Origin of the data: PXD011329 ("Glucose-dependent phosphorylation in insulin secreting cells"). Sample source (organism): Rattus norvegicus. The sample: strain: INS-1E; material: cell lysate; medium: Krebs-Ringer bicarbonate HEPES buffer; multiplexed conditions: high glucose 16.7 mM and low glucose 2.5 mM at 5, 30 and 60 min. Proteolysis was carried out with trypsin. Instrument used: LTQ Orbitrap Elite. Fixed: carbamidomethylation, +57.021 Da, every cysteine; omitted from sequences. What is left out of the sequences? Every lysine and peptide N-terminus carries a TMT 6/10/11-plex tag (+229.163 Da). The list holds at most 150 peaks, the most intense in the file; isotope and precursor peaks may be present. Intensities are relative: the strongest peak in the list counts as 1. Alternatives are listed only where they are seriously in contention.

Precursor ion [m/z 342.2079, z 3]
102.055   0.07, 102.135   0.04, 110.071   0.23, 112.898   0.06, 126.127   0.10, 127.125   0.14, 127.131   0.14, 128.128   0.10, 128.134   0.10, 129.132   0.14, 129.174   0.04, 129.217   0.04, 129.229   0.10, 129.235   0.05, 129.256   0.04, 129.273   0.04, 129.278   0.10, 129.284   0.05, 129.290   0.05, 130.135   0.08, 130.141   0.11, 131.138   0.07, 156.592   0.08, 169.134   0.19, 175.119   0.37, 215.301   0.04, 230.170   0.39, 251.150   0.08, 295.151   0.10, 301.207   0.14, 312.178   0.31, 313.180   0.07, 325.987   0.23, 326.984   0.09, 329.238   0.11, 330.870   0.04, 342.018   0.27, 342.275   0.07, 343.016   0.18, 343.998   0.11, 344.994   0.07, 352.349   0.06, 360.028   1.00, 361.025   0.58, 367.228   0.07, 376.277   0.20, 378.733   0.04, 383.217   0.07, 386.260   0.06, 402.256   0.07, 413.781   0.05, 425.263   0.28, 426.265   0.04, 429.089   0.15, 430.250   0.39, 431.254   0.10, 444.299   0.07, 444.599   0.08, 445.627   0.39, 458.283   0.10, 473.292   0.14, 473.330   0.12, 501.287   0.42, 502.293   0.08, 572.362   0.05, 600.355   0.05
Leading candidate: AEAVLHR (high, 99%)
Error: -0.9 ppm; Intensity explained: 46%; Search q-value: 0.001; Source protein: Ubiquitin-like modifier activating enzyme 6 (Uba6, A0ABK0LTY5); Residues: 383-389; Taxon: Rattus norvegicus; Measured neutral mass: 1023.602 Da
Ions assigned: 102.055 [imm. E] | 110.071 [imm. H] | 126.127 [reporter] | 127.125 [reporter] | 127.131 [reporter] | 128.128 [reporter] | 128.134 [reporter] | 129.132 [reporter] | 130.135 [reporter] | 130.141 [reporter] | 131.138 [reporter] | 156.592 [y2++] | 175.119 [y1] | 230.170 [tag ion] | 295.151 [y2-NH3] | 301.207 [b1] | 312.178 [y2] | 313.180 [y2 iso1] | 402.256 [a2] | 425.263 [y3] | 426.265 [y3 iso1] | 430.250 [b2] | 431.254 [b2 iso1] | 473.292 [a3] | 501.287 [b3] | 502.293 [b3 iso1] | 572.362 [a4] | 600.355 [b4]